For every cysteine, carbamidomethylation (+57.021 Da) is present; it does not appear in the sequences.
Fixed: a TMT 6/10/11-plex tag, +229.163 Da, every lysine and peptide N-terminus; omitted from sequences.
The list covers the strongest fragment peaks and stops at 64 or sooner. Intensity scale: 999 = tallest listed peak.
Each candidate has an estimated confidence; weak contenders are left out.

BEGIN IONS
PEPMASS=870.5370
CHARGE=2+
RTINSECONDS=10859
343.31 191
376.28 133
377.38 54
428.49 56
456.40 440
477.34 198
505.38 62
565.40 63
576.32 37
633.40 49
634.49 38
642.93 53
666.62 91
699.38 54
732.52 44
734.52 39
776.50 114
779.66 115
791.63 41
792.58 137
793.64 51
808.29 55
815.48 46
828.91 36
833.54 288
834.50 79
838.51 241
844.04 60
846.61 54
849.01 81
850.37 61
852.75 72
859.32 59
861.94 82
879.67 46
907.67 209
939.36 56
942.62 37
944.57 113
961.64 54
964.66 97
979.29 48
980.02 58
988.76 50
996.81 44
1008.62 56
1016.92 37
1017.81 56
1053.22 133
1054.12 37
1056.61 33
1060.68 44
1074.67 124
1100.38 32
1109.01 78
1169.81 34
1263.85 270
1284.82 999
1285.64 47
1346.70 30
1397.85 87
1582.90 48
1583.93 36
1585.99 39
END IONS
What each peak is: y(1) +K 376.28, y(2) +T 477.34, y(5) +PSD 776.50, y(6) +G 833.54, y(7) +Q 961.64, y(8) +L 1074.67, y(10) +PL 1284.82, y(10)^2 642.93, y(11) +I 1397.85, b(1) +L 343.31, b(2) +I 456.40, b(4) +PL 666.62, b(5) +L 779.66, b(6) +Q 907.67, b(7) +G 964.66, b(10) +PSD 1263.85, y(6)-18 815.48, y(7)-17 944.57, y(8)-18 1056.61, y(9)-18 1169.81, a(2) 428.49, a(6) 879.67, y(6)+i 834.50, y(10)+i 1285.64
Possible identities: {"LIPLLQGPSDTK": "99%"}
PTMs: only the fixed ones; Monoisotopic mass: 1739.0599 Da; Share of listed intensity explained: 62%; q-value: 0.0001; Organism: Homo sapiens

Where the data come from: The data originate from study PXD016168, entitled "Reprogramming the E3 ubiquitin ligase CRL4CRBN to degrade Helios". Material from Homo sapiens was analysed. Recorded for this sample: run type: fraction series; strain: Jurkat; material: cells; health: T-cell acute lymphoblastic leukemia cell line; time: 4 hours; tmt channels: vehicle (DMSO) x3, ALV1 1 µM, ALV2 1 µM; fraction: 21. The sample was digested using trypsin. Note that the data were acquired on Orbitrap Fusion Lumos with CID fragmentation. Fragment m/z values are accurate only to about 0.5.